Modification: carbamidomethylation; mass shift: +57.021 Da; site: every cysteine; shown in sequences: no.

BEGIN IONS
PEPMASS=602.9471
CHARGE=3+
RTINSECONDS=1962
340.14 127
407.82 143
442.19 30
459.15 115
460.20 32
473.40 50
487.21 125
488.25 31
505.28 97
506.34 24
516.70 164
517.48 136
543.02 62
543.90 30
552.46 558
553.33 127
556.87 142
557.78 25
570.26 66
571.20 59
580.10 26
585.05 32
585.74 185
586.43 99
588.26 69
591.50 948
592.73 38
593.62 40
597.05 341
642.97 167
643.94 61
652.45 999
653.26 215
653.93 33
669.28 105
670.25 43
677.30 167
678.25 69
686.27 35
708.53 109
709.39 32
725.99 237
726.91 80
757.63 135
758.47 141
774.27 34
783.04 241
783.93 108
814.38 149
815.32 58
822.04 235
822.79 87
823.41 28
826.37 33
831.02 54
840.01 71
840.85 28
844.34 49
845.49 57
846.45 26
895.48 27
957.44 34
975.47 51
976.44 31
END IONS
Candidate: QNNFTVASMHGDMVQK (confident)
Modified residues: none; Theoretical neutral mass: 1805.8189 Da; Backbone bonds with an ion: 10 of 15; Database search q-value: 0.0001; Protein match: RNA helicase (CHLRE_03g199647v5, A0A2K3DZM1); Organism: Chlamydomonas reinhardtii
Peak annotations: 340.14 -> b3-NH3, 407.82 -> y7++, 473.40 -> y8++, 487.21 -> b4-NH3 or y4-H2O, 505.28 -> y4, 506.34 -> y4 isotope, 516.70 -> y9++, 552.46 -> y10++, 556.87 -> b10-H2O++, 588.26 -> b5-NH3, 597.05 -> precursor-H2O+++, 642.97 -> b12-H2O++, 652.45 -> y12++, 677.30 -> y6, 678.25 -> y6 isotope, 708.53 -> b13-H2O++, 725.99 -> y13++, 783.04 -> y14++, 814.38 -> y7, 815.32 -> y7 isotope, 822.04 -> b15-H2O++, 840.01 -> y15++

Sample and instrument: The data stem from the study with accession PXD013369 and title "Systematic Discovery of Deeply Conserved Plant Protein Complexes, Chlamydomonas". The sample was obtained from Chlamydomonas reinhardtii. Enzyme: trypsin. Fragmentation technique: CID. Fragments were measured at unit resolution, so match them within 0.5 m/z.